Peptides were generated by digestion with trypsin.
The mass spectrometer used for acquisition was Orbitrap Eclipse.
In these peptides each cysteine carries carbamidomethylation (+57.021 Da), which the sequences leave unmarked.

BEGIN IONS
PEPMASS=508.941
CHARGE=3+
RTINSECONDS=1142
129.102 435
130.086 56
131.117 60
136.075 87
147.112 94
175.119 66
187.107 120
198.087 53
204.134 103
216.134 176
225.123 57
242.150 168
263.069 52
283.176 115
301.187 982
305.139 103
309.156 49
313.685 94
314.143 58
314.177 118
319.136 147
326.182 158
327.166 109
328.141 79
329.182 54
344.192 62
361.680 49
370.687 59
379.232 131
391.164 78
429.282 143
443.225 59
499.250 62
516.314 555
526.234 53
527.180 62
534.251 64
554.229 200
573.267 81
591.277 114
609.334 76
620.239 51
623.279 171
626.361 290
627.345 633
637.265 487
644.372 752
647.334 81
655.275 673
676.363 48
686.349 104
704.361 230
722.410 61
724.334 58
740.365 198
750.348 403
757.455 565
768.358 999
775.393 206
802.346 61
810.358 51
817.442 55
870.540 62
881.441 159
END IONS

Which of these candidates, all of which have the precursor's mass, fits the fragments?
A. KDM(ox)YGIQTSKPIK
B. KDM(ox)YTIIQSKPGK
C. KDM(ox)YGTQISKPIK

KDM(ox)YTIIQSKPGK, choice B. b and y ions matched to peaks: 4 for A, 15 for B and 3 for C.

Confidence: confident
Peak annotations:
m/z 129.102: y1-H2O
m/z 130.086: y1-NH3
m/z 136.075: Imm-Y
m/z 147.112: y1
m/z 187.107: y2-NH3
m/z 204.134: y2
m/z 216.134: a2
m/z 242.150: internal IQ
m/z 263.069: internal DM(ox)
m/z 283.176: y3-H2O
m/z 301.187: y3
m/z 313.685: y6-H2O^2+
m/z 314.177: y6-NH3^2+
m/z 319.136: b5-H2O^2+
m/z 326.182: internal QSK-H2O
m/z 327.166: b3-CH4SO
m/z 328.141: b5^2+
m/z 329.182: internal IQS
m/z 344.192: internal QSK
m/z 379.232: y7^2+
m/z 391.164: b3
m/z 429.282: y4
m/z 516.314: y5
m/z 526.234: a4
m/z 527.180: internal DM(ox)YT
m/z 554.229: b4
m/z 591.277: b5-CH4SO
m/z 626.361: y6-H2O
m/z 627.345: y6-NH3
m/z 637.265: b5-H2O
m/z 644.372: y6
m/z 655.275: b5
m/z 704.361: b6-CH4SO
m/z 740.365: a6
m/z 750.348: b6-H2O
m/z 757.455: y7
m/z 768.358: b6
m/z 817.442: b7-CH4SO
m/z 870.540: y8
m/z 881.441: b7